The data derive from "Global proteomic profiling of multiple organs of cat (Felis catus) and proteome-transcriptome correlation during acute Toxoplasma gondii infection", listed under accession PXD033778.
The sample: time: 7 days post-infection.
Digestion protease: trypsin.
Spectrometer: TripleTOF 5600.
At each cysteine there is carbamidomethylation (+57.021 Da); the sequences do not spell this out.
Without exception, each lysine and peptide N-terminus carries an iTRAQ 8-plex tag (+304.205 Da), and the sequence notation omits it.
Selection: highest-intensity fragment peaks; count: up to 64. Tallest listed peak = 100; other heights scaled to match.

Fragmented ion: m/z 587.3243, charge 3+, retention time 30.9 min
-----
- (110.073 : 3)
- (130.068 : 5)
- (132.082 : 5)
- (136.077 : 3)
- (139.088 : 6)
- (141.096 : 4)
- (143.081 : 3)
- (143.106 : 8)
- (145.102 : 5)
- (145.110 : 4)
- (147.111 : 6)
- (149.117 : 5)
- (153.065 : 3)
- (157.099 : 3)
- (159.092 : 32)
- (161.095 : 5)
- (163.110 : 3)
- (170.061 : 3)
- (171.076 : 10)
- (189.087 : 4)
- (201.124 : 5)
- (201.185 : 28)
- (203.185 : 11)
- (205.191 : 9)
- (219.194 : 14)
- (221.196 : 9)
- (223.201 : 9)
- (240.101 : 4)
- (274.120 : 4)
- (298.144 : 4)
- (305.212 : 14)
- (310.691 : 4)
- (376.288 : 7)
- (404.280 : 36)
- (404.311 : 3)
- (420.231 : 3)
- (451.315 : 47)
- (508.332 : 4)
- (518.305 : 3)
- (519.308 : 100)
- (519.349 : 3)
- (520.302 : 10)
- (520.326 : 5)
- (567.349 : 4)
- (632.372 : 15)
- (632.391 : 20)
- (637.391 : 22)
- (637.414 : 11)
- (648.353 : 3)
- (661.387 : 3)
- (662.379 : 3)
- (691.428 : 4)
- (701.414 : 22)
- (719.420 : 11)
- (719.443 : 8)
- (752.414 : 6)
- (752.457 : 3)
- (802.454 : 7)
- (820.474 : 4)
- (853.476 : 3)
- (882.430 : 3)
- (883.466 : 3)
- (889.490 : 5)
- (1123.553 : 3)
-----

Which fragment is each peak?
* 519.308 = b(2)+
* 451.315 = y(1)+
* 404.280 = b(1)+
* 159.092 = imm. W
* 701.414 = b(4)-H2O+
* 637.391 = y(2)+
* 632.391 = b(3)+
* 305.212 = cleaved tag
* 719.420 = b(4)+
* 171.076 = internal ST-H2O
* 376.288 = a(1)+
* 802.454 = b(5)-H2O+
* 752.414 = y(3)+
* 201.124 = internal LS
* 889.490 = b(6)-H2O+
* 310.691 = y(2)-NH3++
* 820.474 = b(5)+
* 691.428 = a(4)+
* 189.087 = internal ST
* 853.476 = y(4)+

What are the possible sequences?
VDLSTSTDWK [0.99]

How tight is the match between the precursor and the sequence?
Calc. m/z 587.3277, error -5.8 ppm.

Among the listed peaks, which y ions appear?
y1, y2, y3 and y4.

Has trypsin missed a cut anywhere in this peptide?
The peptide contains none.